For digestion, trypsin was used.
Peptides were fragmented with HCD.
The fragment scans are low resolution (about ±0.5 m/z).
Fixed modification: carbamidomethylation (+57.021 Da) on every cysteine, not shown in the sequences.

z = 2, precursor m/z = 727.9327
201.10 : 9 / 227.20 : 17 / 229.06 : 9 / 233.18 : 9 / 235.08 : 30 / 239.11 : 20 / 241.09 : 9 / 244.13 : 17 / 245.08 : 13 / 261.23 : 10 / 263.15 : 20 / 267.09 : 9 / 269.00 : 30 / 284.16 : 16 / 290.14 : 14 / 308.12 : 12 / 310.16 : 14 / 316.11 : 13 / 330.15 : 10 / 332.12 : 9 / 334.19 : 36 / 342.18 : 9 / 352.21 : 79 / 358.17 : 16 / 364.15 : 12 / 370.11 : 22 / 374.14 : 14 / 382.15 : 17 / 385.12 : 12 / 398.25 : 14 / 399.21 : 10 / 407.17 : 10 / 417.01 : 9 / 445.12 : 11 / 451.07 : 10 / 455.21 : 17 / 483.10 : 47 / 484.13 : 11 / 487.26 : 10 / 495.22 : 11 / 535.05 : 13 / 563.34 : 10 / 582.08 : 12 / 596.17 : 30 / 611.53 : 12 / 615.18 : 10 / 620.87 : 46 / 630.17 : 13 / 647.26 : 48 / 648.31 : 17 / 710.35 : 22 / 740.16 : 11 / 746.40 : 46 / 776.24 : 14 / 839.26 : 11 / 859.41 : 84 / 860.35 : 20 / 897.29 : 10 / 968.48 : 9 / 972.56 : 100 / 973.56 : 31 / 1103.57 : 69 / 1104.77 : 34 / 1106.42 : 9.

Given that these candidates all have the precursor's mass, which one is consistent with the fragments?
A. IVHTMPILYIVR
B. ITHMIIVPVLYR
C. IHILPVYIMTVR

Answer: B

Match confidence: 0.99
Ions assigned: 972.56 (y8+) | 859.41 (y7+) | 352.21 (b3+) | 1103.57 (y9+) | 647.26 (y5+) | 483.10 (b4+) | 620.87 (y10++) | 746.40 (y6+) | 973.56 (y8+ M+1) | 596.17 (b5+) | 860.35 (y7+ M+1) | 648.31 (y5+ M+1) | 455.21 (a4+) | 484.13 (b4+ M+1) | 451.07 (y3+)